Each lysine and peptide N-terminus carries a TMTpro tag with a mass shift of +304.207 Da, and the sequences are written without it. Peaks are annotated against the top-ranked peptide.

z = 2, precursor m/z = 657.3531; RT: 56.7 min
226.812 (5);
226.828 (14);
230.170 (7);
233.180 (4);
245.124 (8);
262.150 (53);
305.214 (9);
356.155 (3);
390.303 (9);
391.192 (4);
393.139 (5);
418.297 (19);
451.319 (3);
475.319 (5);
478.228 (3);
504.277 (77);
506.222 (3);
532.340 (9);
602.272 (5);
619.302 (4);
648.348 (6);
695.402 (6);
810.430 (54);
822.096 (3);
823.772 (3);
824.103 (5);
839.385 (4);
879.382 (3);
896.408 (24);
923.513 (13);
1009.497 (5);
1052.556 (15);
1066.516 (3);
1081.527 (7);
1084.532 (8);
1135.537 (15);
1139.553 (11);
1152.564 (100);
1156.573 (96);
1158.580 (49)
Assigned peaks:
m/z 262.150: y2 +SR
m/z 391.192: y3 +E
m/z 504.277: y4 +L
m/z 619.302: y5 +D
m/z 839.385: y7 +GY
m/z 896.408: y8 +G
m/z 418.297: b1 +L
m/z 475.319: b2 +G
m/z 532.340: b3 +G
m/z 695.402: b4 +Y
m/z 810.430: b5 +D
m/z 923.513: b6 +L
m/z 1052.556: b7 +E
m/z 245.124: y2-NH3
m/z 602.272: y5-NH3
m/z 879.382: y8-NH3
m/z 390.303: a1
m/z 648.348: precursor-H2O++
m/z 393.139: internal GGYD
m/z 305.214: whole tag
Best match: LGGYDLESR (prob. 0.99)
Elemental formula: C51[13C]7H93N13[15N]2O19 | Precursor error: -2.4 ppm | Bond coverage: 7 of 8 | From protein: ABC transporter, ATP-binding protein (Bd1414, Q6MN48) | Taxon: Bdellovibrio bacteriovorus | Measured neutral mass: 1312.692 Da

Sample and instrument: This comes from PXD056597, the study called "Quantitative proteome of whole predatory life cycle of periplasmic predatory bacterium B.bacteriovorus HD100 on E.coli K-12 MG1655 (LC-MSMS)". Species sampled: Bdellovibrio bacteriovorus HD100. Conditions of this sample: strain: HD100 and K-12 MG1655; material: cell pellet; genotype: wild type; medium: Ca/HEPES buffer. Digestion protease: trypsin. Acquisition was done on Orbitrap Fusion Lumos.